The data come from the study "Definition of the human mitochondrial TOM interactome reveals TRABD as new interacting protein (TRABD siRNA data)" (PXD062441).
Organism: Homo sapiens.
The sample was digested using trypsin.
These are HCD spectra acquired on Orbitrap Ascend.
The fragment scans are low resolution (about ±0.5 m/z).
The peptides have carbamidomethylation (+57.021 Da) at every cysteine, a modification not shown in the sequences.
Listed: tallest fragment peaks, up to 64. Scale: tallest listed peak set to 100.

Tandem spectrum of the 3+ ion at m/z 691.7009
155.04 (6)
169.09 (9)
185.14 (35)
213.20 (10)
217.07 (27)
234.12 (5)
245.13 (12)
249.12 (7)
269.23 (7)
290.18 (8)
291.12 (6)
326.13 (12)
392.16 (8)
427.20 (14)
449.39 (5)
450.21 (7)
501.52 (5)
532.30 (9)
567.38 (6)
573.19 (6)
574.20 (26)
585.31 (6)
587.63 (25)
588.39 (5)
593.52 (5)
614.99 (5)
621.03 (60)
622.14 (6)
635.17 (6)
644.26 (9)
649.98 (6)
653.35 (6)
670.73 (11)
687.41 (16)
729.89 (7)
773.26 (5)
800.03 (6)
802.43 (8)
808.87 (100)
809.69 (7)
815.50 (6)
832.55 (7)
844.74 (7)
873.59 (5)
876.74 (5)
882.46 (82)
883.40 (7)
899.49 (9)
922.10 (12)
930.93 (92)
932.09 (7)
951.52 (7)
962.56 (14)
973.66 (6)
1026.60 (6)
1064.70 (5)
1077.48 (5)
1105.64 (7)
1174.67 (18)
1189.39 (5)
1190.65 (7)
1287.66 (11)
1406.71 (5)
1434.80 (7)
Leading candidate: VLPFFER[Label:13C(6)15N(4)]PDFQLFTGNK[Label:13C(6)15N(2)] - 99%
Precursor error: -2.0 ppm
Share of listed intensity explained: 66%
Backbone bonds with an ion: 14 of 16
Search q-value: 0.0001
Source protein: ERO1-like protein alpha (ERO1A, Q96HE7)
Protein positions: 318-334
Taxon: Homo sapiens
Observed mass: 2072.081 Da
Stretches of unproven order: V1-L2, F5-E6
Matched peaks:
155.04 (6) [y1]
169.09 (9) [?]
185.14 (35) [a2]
213.20 (10) [b2]
217.07 (27) [?]
234.12 (5) [?]
245.13 (12) [?]
249.12 (7) [?]
269.23 (7) [y2]
290.18 (8) [?]
291.12 (6) [?]
326.13 (12) [y3]
392.16 (8) [?]
427.20 (14) [y4]
449.39 (5) [?]
450.21 (7) [b7++]
501.52 (5) [?]
532.30 (9) [?]
567.38 (6) [?]
573.19 (6) [?]
574.20 (26) [y5]
585.31 (6) [?]
587.63 (25) [y10++]
588.39 (5) [?]
593.52 (5) [?]
614.99 (5) [?]
621.03 (60) [y15+++ or b10-H2O++]
622.14 (6) [?]
635.17 (6) [?]
644.26 (9) [?]
649.98 (6) [?]
653.35 (6) [?]
670.73 (11) [y11++]
687.41 (16) [y6]
729.89 (7) [?]
773.26 (5) [?]
800.03 (6) [y13-H2O++]
802.43 (8) [?]
808.87 (100) [y13++]
809.69 (7) [?]
815.50 (6) [y7]
832.55 (7) [?]
844.74 (7) [?]
873.59 (5) [y14-H2O++]
876.74 (5) [?]
882.46 (82) [y14++]
883.40 (7) [?]
899.49 (9) [b7]
922.10 (12) [y15-H2O++]
930.93 (92) [y15++]
932.09 (7) [?]
951.52 (7) [?]
962.56 (14) [y8]
973.66 (6) [?]
1026.60 (6) [?]
1064.70 (5) [?]
1077.48 (5) [y9]
1105.64 (7) [?]
1174.67 (18) [y10]
1189.39 (5) [?]
1190.65 (7) [?]
1287.66 (11) [?]
1406.71 (5) [?]
1434.80 (7) [?]